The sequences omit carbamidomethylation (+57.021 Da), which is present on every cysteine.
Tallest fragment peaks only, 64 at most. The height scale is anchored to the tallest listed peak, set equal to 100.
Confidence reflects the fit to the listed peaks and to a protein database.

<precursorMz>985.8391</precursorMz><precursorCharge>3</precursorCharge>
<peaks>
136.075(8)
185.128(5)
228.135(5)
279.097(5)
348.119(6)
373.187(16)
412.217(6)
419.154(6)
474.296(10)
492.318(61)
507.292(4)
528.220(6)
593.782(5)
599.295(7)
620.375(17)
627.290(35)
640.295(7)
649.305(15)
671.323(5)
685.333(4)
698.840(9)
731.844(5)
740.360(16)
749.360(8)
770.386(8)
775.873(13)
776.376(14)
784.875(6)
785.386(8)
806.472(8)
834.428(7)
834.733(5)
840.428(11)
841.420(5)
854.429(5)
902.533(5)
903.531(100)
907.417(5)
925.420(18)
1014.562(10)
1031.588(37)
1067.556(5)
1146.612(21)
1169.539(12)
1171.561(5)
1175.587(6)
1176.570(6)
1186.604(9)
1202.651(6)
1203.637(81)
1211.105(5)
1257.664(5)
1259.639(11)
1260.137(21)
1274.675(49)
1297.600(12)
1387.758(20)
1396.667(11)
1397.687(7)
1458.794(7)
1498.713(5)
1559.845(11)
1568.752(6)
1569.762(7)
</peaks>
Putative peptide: FGGEHVPNSPFQVTALAGDQPSVQPPLR[Label:13C(6)15N(4)] - 99%
Formula: C126[13C]6H201N33[15N]4O40 | Calculated mass: 2954.4914 Da | Precursor mass error: +1.4 ppm | Explained intensity: 78% | Protein match: Filamin-A (FLNA, P21333) | Residues: 1726-1753 | Organism: Homo sapiens | Measured neutral mass: 2954.495 Da
Annotated peaks: y1 (185.128), y4 (492.318), y5 (620.375), y7 (806.472), y8 (903.531), y9 (1031.588), y10 (1146.612), y11 (1203.637), y12 (1274.675), y13 (1387.758), y14 (1458.794), y15 (1559.845), b5 (528.220), b6 (627.290), b9 (925.420), b11 (1169.539), b12 (1297.600), b12^2 (649.305), b13 (1396.667), b13^2 (698.840), b14^2 (749.360), b15 (1568.752), b15^2 (784.875), b16^2 (841.420), y9-NH3 (1014.562), y9-H2O^2 (507.292), y11-NH3 (1186.604), b12-H2O^2 (640.295), b14-H2O^2 (740.360), b15-H2O^2 (775.873), a6 (599.295), int. QV (228.135), int. PFQ (373.187), int. QPSV (412.217), b15-H2O^2 13C (776.376), b15 13C (1569.762)

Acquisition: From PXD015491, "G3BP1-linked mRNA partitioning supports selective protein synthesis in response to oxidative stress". Sample species: Homo sapiens. Protein cleavage by trypsin. These are HCD spectra acquired on Orbitrap Fusion Lumos.